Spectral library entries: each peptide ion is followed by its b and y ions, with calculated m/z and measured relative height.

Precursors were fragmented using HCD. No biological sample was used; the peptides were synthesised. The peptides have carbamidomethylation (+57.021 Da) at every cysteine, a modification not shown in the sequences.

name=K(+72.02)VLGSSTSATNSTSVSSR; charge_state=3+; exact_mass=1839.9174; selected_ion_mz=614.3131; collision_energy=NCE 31
[175.119, 998] y1; [262.151, 209] y2; [300.192, 168] b2; [349.183, 299] y3; [373.208, 26] b7(2+); [413.276, 60] b3; [448.251, 159] y4; [452.243, 25] b9(2+);
[470.297, 107] b4; [535.283, 293] y5; [557.329, 82] b5; [603.304, 150] b12(2+); [636.331, 333] y6; [644.361, 999] b6; [723.363, 451] y7; [745.409, 164] b7;
[790.394, 40] b16(2+); [837.406, 413] y8; [938.454, 117] y9; [1009.491, 18] y10

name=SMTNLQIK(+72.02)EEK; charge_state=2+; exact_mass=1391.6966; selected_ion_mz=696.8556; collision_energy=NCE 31
[147.113, 681] y1; [219.080, 999] b2; [276.155, 327] y2; [320.127, 264] b3; [405.198, 326] y3; [423.732, 76] y6(2+); [434.170, 146] b4; [480.274, 18] y7(2+);
[537.295, 40] y8(2+); [547.254, 248] b5; [587.819, 32] y9(2+); [605.314, 968] y4; [718.398, 882] y5; [788.397, 61] b7; [846.457, 807] y6; [959.541, 666] y7;
[1073.584, 516] y8; [1117.556, 6] b9; [1174.631, 773] y9

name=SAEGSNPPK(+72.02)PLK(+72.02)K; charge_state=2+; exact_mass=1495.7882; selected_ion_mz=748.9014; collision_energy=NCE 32
[147.113, 296] y1; [159.076, 322] b2; [288.119, 51] b3; [345.140, 94] b4; [347.229, 111] y2; [427.771, 30] y6(2+); [432.173, 40] b5; [460.313, 18] y3;
[476.297, 363] y7(2+); [546.215, 8] b6; [557.366, 515] y4; [605.346, 39] y10(2+); [643.268, 11] b7; [740.321, 32] b8; [757.482, 52] y5; [854.535, 102] y6;
[940.437, 29] b9; [951.587, 999] y7; [1065.630, 84] y8; [1152.662, 30] y9; [1209.684, 46] y10; [1338.726, 8] y11; [1350.690, 12] b12

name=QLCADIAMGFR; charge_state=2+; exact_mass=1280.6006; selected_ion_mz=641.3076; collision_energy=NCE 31
[175.119, 704] y1; [242.150, 430] b2; [322.187, 89] y2; [379.209, 339] y3; [402.181, 93] b3; [405.202, 53] y7(2+); [473.218, 68] b4; [510.249, 459] y4;
[581.286, 741] y5; [588.245, 23] b5; [694.370, 553] y6; [772.366, 45] b7; [809.397, 999] y7; [880.435, 752] y8; [1040.465, 682] y9; [1153.549, 36] y10

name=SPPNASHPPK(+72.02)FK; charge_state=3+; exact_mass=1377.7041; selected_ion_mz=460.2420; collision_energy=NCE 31
[147.113, 942] y1; [185.092, 488] b2; [282.145, 30] b3; [294.181, 159] y2; [344.705, 481] y5(2+); [396.188, 171] b4; [413.235, 77] y6(2+); [492.269, 47] y8(2+);
[494.297, 58] y3; [549.291, 149] y9(2+); [554.257, 376] b6; [591.350, 280] y4; [597.817, 905] y10(2+); [688.403, 999] y5; [825.462, 72] y6; [912.494, 55] y7;
[983.531, 65] y8; [1097.574, 16] y9

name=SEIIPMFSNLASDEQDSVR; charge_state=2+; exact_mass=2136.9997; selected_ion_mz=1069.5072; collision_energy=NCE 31
[175.119, 53] y1; [217.082, 527] b2; [274.187, 5] y2; [330.166, 999] b3; [361.219, 97] y3; [443.250, 78] b4; [476.246, 29] y4; [540.303, 6] b5;
[604.305, 45] y5; [671.343, 1] b6; [733.348, 136] y6; [734.339, 23] y13(2+); [799.859, 4] y14(2+); [818.412, 10] b7; [848.374, 432] y7; [848.386, 432] y15(2+);
[904.928, 80] y16(2+); [905.444, 82] b8; [935.406, 186] y8; [961.470, 2] y17(2+); [1006.444, 280] y9; [1019.487, 4] b9; [1119.528, 113] y10; [1132.571, 9] b10;
[1203.608, 10] b11; [1233.571, 63] y11; [1290.640, 12] b12; [1320.603, 147] y12; [1467.671, 112] y13; [1598.712, 95] y14; [1695.764, 654] y15; [1808.848, 21] y16;
[1921.932, 2] y17

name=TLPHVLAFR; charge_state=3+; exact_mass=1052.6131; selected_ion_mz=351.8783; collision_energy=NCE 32
[175.119, 108] y1; [215.139, 98] b2; [322.187, 48] y2; [371.722, 684] y6(2+); [393.224, 120] y3; [420.248, 999] y7(2+); [449.251, 14] b4; [476.790, 30] y8(2+);
[506.309, 482] y4; [548.319, 17] b5; [605.377, 715] y5; [742.436, 156] y6; [839.489, 6] y7

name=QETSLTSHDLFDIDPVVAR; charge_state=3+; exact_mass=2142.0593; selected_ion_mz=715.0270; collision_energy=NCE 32
[175.119, 87] y1; [222.650, 3] y4(2+); [246.156, 46] y2; [258.108, 122] b2; [271.176, 163] y5(2+); [328.690, 14] y6(2+); [345.224, 64] y3; [359.156, 12] b3;
[444.293, 54] y4; [500.223, 15] b9(2+); [541.346, 999] y5; [556.765, 12] b10(2+); [656.373, 211] y6; [660.320, 1] b6; [698.865, 33] y12(2+); [742.381, 16] y13(2+);
[747.352, 11] b7; [769.457, 131] y7; [849.446, 33] y15(2+); [850.394, 8] b15(2+); [884.484, 192] y8; [892.963, 36] y16(2+); [899.928, 1] b16(2+); [943.486, 76] y17(2+);
[999.438, 6] b9; [1008.008, 12] y18(2+); [1031.552, 148] y9; [1112.522, 8] b10; [1144.636, 53] y10; [1259.590, 5] b11; [1259.663, 39] y11; [1396.722, 2] y12;
[1483.754, 4] y13

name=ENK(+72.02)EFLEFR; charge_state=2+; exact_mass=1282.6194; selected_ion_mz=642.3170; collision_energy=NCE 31
[175.119, 406] y1; [244.093, 75] b2; [322.187, 764] y2; [444.209, 186] b3; [451.230, 497] y3; [520.774, 76] y7(2+); [564.314, 499] y4; [573.251, 32] b4;
[711.382, 999] y5; [720.320, 6] b5; [833.404, 3] b6; [840.425, 694] y6; [962.447, 2] b7; [1040.541, 309] y7; [1154.584, 3] y8